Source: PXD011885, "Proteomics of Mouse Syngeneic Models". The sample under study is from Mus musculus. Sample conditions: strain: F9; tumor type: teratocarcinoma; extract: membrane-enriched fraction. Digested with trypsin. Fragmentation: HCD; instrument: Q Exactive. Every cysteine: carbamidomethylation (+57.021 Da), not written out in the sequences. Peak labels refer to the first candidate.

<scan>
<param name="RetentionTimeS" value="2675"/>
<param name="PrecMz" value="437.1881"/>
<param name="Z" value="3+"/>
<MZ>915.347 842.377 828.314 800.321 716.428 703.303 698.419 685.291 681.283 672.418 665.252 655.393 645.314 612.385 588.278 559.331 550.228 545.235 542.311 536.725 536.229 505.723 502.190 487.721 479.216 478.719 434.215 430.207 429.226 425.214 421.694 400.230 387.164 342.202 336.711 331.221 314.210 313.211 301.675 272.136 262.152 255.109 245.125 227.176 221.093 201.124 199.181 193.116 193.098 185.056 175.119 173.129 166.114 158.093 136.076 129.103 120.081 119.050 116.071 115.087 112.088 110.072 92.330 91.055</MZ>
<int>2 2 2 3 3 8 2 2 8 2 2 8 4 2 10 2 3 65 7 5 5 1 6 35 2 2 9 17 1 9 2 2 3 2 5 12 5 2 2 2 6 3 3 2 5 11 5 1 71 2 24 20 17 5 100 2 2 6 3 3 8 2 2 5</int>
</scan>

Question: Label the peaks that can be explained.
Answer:
175.119  y1 +R
262.152  y2 +S
425.214  y3 +Y
588.278  y4 +Y
703.303  y5 +D
430.207  y6++ +R
487.721  y7++ +D
545.235  y8++ +D
221.093  b2 +GY
158.093  y1-NH3
245.125  y2-NH3
685.291  y5-H2O
842.377  y6-NH3
421.694  y6-NH3++
478.719  y7-H2O++
536.229  y8-H2O++
536.725  y8-NH3++
193.098  a2
272.136  DR internal
387.164  DDR internal
502.190  DDRD internal
550.228  YDDR internal
112.088  immonium R-NH3
136.076  immonium Y
479.216  y7-H2O++ isotope

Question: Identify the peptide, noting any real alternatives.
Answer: GYDDRDYYSR 0.99

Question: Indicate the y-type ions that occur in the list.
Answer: y1, y2, y3, y4, y5, y6, y7 and y8.